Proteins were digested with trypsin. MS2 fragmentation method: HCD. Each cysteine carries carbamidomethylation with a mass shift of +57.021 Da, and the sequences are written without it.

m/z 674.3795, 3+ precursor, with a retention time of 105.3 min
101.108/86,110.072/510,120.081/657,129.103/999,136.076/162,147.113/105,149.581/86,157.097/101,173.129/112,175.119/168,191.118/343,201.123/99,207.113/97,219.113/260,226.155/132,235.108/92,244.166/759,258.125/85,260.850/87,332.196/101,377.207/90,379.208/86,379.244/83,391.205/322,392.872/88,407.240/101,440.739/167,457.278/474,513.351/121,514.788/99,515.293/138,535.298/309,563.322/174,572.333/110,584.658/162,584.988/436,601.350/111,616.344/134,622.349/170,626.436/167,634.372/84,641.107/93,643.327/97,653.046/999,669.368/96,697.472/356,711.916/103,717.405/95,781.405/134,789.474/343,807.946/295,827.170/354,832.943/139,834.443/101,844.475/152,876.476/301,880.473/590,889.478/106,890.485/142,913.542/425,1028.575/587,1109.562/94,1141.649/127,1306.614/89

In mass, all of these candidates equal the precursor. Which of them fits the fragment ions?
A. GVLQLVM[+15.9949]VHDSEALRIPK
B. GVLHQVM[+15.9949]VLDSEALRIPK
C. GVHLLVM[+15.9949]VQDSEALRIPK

B; GVLHQVM[+15.9949]VLDSEALRIPK.

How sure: 99%
Fragment annotation: 101.11: K immonium, 110.07: H immonium, 129.10: a2, 147.11: y1, 157.10: b2, 226.16: y2-H2O, 244.17: y2, 379.21: int. LHQ, 379.24: a4, 391.21: b7 2+, 407.24: b4, 440.74: b8 2+, 457.28: y8 2+, 513.35: y4, 514.79: y9 2+, 535.30: b5, 584.66: y15 3+, 622.35: y16 3+, 626.44: y5, 634.37: b6, 653.05: precursor-CH4SO 3+, 697.47: y6, 717.41: b7-CH4SO, 781.41: b7, 807.95: y14 2+, 832.94: b15 2+, 844.48: y15-CH4SO 2+, 876.48: y15 2+, 880.47: b8, 889.48: b16 2+, 913.54: y8, 1028.58: y9, 1141.65: y10